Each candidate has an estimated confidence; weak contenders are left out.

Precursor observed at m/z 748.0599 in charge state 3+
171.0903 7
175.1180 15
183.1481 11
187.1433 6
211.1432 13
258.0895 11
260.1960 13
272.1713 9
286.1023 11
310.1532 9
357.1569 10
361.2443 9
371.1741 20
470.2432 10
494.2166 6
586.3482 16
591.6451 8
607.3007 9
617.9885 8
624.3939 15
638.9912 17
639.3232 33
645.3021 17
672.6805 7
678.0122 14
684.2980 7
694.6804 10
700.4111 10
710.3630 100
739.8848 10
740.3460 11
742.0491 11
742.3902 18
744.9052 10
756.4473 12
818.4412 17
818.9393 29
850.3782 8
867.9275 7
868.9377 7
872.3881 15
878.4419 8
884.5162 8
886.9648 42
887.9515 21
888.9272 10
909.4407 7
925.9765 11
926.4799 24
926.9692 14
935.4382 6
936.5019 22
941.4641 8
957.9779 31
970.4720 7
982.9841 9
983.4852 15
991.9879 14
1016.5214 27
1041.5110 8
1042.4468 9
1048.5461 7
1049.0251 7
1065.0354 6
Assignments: 260.1960 y2; 361.2443 y3; 744.9052 y12(2+); 818.4412 y13(2+); 886.9648 y14(2+); 936.5019 y15(2+); 1016.5214 y16(2+); 678.0122 y16(3+); 1065.0354 y17(2+); 710.3630 y17(3+); 211.1432 b2; 371.1741 b3; 470.2432 b4; 607.3007 b5; 1042.4468 b8; 867.9275 b14(2+); 941.4641 b15(2+); 991.9879 b16(2+); 878.4419 y14-17(2+); 982.9841 b16-18(2+); 983.4852 b16-17(2+); 183.1481 a2; 742.0491 parent-18(3+); 742.3902 parent-17(3+); 357.1569 internal PC[Carbamidomethyl]V; 494.2166 internal PC[Carbamidomethyl]VH; 818.9393 y13(2+)+i
Peptide candidates:
- LPC[Carbamidomethyl]VHFC[Carbamidomethyl]QPQRPITFTLK | confident
Mods: carbamidomethylation on C3 and carbamidomethylation on C7; Elemental formula: C102H160N28O25S2; Precursor mass error: +1.2 ppm; Precursor neutral mass: 2241.158 Da; Stretches of unproven order: C7-Q8, P9-T14, L17-K18

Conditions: The sample comes from Homo sapiens. The instrument was Q Exactive.